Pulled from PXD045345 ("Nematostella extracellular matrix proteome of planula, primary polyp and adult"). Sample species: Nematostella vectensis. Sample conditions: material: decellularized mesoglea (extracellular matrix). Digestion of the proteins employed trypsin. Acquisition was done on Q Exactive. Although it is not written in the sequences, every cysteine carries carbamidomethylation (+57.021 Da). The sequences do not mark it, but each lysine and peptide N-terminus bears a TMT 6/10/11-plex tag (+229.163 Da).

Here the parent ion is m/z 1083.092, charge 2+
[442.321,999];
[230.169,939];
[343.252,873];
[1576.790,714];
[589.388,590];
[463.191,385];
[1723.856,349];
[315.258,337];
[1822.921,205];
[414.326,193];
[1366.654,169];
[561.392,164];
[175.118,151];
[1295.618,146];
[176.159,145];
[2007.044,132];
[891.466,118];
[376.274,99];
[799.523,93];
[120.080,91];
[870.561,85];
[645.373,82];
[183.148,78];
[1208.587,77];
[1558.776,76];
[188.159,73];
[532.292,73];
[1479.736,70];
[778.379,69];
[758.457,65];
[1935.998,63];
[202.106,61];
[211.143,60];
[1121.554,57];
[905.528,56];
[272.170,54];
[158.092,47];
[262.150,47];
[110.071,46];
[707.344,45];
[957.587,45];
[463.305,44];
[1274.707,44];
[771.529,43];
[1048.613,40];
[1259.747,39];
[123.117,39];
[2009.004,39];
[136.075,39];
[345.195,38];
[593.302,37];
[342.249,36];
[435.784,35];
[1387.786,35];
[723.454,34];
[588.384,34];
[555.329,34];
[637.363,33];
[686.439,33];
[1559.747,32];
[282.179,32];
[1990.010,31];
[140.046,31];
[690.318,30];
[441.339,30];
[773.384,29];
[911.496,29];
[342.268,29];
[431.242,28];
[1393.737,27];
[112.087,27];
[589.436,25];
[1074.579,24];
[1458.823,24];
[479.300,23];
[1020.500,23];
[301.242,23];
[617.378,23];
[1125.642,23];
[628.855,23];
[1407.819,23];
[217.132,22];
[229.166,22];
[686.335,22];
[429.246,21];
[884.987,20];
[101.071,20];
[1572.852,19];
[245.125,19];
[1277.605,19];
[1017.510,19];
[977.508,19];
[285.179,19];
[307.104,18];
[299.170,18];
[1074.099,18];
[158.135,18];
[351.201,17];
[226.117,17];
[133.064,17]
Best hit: LVFPLASSTELANLW(diox)SR
Reliability: highly likely
Chemical formula: C96[13C]4H158N23[15N]O29 | Monoisotopic mass: 2164.1731 Da | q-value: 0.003 | Organism: Nematostella vectensis
Marked peaks:
imm. R-NH3 112.087
imm. F 120.080
y1-NH3 158.092
y1 175.118
internal PL-CO 183.148
internal PL 211.143
whole tag 230.169
y2-NH3 245.125
y2 262.150
internal PLA 282.179
internal LAN 299.170
a1 315.258
b1 343.252
a2 414.326
internal FPLA 429.246
b2 442.321
y3-NH3 463.191
a3 561.392
b3 589.388
y4 593.302
b4 686.439
y5-NH3 690.318
y5 707.344
a5 771.529
y6 778.379
b5 799.523
b6 870.561
y7 891.466
b7 957.587
y8 1020.500
prec-NH3 2+ 1074.579
y9 1121.554
y10 1208.587
b10 1274.707
y11-H2O 1277.605
y11 1295.618
y12 1366.654
b11 1387.786
b12 1458.823
y13 1479.736
y14-H2O 1558.776
y14 1576.790
y15 1723.856
y16 1822.921